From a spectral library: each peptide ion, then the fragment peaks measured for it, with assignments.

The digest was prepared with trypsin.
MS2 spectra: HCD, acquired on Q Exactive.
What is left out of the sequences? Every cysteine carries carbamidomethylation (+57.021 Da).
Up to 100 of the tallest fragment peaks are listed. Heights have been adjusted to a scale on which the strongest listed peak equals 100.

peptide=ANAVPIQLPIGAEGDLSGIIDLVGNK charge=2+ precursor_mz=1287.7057
- 183.1482 | 6 <internal PI-CO>,
- 186.0863 | 18 <b2>,
- 196.4220 | 2,
- 196.4423 | 5,
- 196.5332 | 2,
- 196.5538 | 4,
- 211.1430 | 5 <internal PI>,
- 228.1694 | 2,
- 242.1485 | 4 <internal IQ>,
- 257.1230 | 69 <b3>,
- 261.1545 | 3 <y2>,
- 283.1386 | 2,
- 285.1540 | 3 <internal NAV>,
- 310.1844 | 3,
- 311.1697 | 7,
- 318.1755 | 20 <y3>,
- 328.1960 | 16 <a4>,
- 338.1792 | 2 <b4-H2O>,
- 339.1692 | 3,
- 339.2008 | 59 <internal PIQ>,
- 354.1754 | 3,
- 356.1906 | 21 <b4>,
- 356.2278 | 2,
- 383.2268 | 3,
- 417.2433 | 9 <y4>,
- 424.2960 | 6,
- 435.2592 | 2,
- 452.2851 | 41 <internal PIQL>,
- 453.2396 | 2 <b5>,
- 468.2440 | 2 <internal PIGAE>,
- 469.2742 | 3,
- 481.2377 | 2,
- 523.3190 | 6,
- 530.3269 | 9 <y5>,
- 549.3447 | 3,
- 551.3533 | 2,
- 566.3268 | 6 <b6>,
- 578.2908 | 2,
- 580.3035 | 3,
- 595.3164 | 3,
- 597.3315 | 3,
- 620.3373 | 4,
- 622.3920 | 2,
- 637.3633 | 4,
- 640.2889 | 2,
- 645.3526 | 12 <y6>,
- 662.4205 | 9 <internal PIQLPI>,
- 677.3583 | 4 <b7-NH3>,
- 691.3730 | 9,
- 694.3843 | 10 <b7>,
- 708.4001 | 13,
- 719.4402 | 3,
- 753.3740 | 2,
- 758.4363 | 11 <y7>,
- 762.4510 | 3,
- 779.4752 | 4 <a8>,
- 789.4576 | 2 <b8-H2O>,
- 790.4459 | 18 <b8-NH3>,
- 807.4678 | 29 <b8>,
- 884.4736 | 11 <y18²⁺>,
- 919.5195 | 5,
- 928.5405 | 7 <y9>,
- 941.0157 | 5 <y19²⁺>,
- 1005.0435 | 3 <y20²⁺>,
- 1010.5088 | 3,
- 1015.5741 | 8 <y10>,
- 1017.5990 | 3 <b10>,
- 1091.5676 | 3,
- 1101.1072 | 2 <y22-H2O²⁺>,
- 1101.6041 | 5 <y22-NH3²⁺>,
- 1110.1124 | 50 <y22²⁺>,
- 1123.5929 | 3,
- 1128.6558 | 10 <y11>,
- 1145.6602 | 2 <b12>,
- 1159.6444 | 4 <y23²⁺>,
- 1204.6523 | 2,
- 1238.6189 | 6,
- 1243.6876 | 2 <y12>,
- 1300.7043 | 12 <y13>,
- 1351.7053 | 3,
- 1429.7457 | 9 <y14>,
- 1450.7699 | 4,
- 1461.7844 | 2,
- 1468.8711 | 3,
- 1500.7831 | 6 <y15>,
- 1557.8033 | 19 <y16>,
- 1574.8693 | 2,
- 1670.8910 | 3 <y17>,
- 1689.8998 | 3,
- 1749.9327 | 4 <y18-H2O>,
- 1750.9246 | 4 <y18-NH3>,
- 1767.9410 | 100 <y18>,
- 1881.0269 | 16 <y19>,
- 1902.0526 | 2,
- 1992.0675 | 4 <y20-NH3>,
- 2009.0920 | 4 <y20>,
- 2122.1733 | 2 <y21>,
- 2202.2075 | 2 <y22-NH3>,
- 2219.2188 | 27 <y22>,
- 2222.1821 | 2
Confidence: 99%